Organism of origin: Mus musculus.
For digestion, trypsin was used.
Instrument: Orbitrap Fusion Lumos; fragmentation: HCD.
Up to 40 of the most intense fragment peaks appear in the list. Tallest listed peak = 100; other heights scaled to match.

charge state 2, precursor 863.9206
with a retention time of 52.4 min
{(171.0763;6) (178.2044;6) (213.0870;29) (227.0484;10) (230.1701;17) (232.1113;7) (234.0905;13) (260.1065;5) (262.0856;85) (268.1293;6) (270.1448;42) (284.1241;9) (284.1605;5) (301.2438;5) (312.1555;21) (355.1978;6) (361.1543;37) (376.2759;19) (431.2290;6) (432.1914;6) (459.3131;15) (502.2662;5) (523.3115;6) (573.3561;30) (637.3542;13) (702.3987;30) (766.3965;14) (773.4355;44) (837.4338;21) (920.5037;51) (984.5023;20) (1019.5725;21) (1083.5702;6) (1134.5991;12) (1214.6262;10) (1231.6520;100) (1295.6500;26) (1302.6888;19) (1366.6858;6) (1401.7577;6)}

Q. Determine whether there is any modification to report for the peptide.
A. Yes, it is modified: carbamidomethylation on C2, oxidation on M12 and a TMT 6/10/11-plex tag on K13.

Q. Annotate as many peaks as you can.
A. 376.2759 is y1, 523.3115 is y2, 637.3542 is y3, 766.3965 is y4, 837.4338 is y5, 984.5023 is y6, 1083.5702 is y7, 1295.6500 is y9, 1366.6858 is y10, 262.0856 is b2, 361.1543 is b3, 432.1914 is b4, 459.3131 is y2-CH4SO, 573.3561 is y3-CH4SO, 702.3987 is y4-CH4SO, 773.4355 is y5-CH4SO, 920.5037 is y6-CH4SO, 1019.5725 is y7-CH4SO, 1134.5991 is y8-CH4SO, 1231.6520 is y9-CH4SO, 1302.6888 is y10-CH4SO, 1401.7577 is y11-CH4SO, 234.0905 is a2, 284.1241 is APD internal, 312.1555 is PDV internal, 230.1701 is tag ion

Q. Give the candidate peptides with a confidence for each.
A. TC(cam)VAPDVFAENM(ox)K(tmt)
Conf.: very strong

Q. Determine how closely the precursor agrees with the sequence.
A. Calculated m/z 863.9207 implies an error of -0.1 ppm.